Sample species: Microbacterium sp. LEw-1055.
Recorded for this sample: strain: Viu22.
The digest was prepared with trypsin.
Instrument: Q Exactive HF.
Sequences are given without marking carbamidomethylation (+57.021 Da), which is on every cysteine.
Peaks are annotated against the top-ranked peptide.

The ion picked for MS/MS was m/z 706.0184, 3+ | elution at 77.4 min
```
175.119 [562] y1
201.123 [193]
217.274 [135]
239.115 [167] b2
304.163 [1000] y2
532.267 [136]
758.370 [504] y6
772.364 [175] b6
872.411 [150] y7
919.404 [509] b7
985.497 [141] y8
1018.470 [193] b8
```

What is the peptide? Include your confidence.
THQYELM(ox)VILNPEIDER
Match confidence: firm